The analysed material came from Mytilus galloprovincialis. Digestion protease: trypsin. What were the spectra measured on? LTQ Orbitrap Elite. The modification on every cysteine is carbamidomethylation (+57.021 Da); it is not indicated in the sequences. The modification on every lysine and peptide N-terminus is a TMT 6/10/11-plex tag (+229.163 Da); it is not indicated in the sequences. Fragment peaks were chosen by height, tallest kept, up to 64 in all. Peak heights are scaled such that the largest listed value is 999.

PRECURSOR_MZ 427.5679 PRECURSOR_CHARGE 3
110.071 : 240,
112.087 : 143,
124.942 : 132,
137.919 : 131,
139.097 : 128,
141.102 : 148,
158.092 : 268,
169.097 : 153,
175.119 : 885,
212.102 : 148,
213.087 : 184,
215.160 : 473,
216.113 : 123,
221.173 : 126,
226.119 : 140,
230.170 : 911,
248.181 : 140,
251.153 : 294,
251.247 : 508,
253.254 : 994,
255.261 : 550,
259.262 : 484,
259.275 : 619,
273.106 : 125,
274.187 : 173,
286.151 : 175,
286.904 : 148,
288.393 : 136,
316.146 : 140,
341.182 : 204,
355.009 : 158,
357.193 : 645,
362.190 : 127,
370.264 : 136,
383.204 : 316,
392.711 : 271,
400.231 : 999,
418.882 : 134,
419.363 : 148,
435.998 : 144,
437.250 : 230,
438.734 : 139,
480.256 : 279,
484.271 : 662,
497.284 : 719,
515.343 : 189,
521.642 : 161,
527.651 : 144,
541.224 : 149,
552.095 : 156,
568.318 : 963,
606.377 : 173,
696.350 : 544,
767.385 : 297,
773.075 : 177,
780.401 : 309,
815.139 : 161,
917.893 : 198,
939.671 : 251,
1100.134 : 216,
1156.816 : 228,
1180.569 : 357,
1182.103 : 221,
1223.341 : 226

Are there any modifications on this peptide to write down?
No modification to report.

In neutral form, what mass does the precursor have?
The neutral mass is 1279.682 Da, from (m/z − 1.00728) × 3.

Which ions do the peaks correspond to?
mz,ion
175.119,y1 +R
400.231,y3 +PQ
497.284,y4 +P
568.318,y5 +A
780.401,y7 +PD
251.153,b2^2 +RD
357.193,b4^2 +PD
392.711,b5^2 +A
158.092,y1-NH3
286.151,y2-NH3
383.204,y3-NH3
480.256,y4-NH3
484.271,b2-NH3
696.350,b4-NH3
767.385,b5-NH3
112.087,imm(R-NH3)
230.170,cleaved tag

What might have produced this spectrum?
RDPDAPPQR
Confidence: 0.99
Other contenders: none found

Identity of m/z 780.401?
m/z 780.401 is identified as y7, representing the last 7 residues (PDAPPQR), charge 1+.

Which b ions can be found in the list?
b2, b4 and b5.

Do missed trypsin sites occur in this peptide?
missed=1; after R1.